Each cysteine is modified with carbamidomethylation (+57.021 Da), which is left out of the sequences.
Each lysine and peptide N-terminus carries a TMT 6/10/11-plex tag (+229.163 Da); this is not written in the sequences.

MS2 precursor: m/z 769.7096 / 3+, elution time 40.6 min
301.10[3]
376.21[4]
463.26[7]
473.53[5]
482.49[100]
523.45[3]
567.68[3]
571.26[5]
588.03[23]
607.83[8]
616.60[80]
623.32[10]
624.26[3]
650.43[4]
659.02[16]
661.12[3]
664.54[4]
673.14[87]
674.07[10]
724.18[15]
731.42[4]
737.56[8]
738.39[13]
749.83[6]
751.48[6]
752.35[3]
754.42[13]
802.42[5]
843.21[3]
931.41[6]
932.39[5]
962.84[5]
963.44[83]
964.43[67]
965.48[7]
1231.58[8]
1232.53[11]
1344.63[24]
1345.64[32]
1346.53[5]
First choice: QNVCAENEGIPDGACSK
ID confidence: 99%
PTMs: only the fixed ones
Intensity explained: 64%
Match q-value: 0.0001
Protein: P2X purinoceptor 5 (P2RX5, Q93086)
Species: Homo sapiens
Peak identities: 482.49 -> y7 2+ | 673.14 -> b10 2+ | 963.44 -> y7 | 616.60 -> b9 2+ | 1344.63 -> b10 | 588.03 -> b8 2+ | 623.32 -> y3 | 1231.58 -> b9 | 463.26 -> y2 | 931.41 -> b6 | 751.48 -> y5 | 571.26 -> b3 | 802.42 -> b5 | 731.42 -> b4 | 752.35 -> y5 isotope | 624.26 -> y3 isotope

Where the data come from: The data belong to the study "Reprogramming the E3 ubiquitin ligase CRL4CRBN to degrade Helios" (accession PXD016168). Origin (species): Homo sapiens. Conditions of this sample: run type: fraction series; strain: Jurkat; material: cells; health: T-cell acute lymphoblastic leukemia cell line; time: 4 hours; tmt channels: vehicle (DMSO) x3, ALV1 1 µM, ALV2 1 µM; fraction: 6. Peptides were generated by digestion with trypsin. For these measurements the instrument was Orbitrap Fusion Lumos and fragmentation was done by CID. The fragment scans are low resolution (about ±0.5 m/z).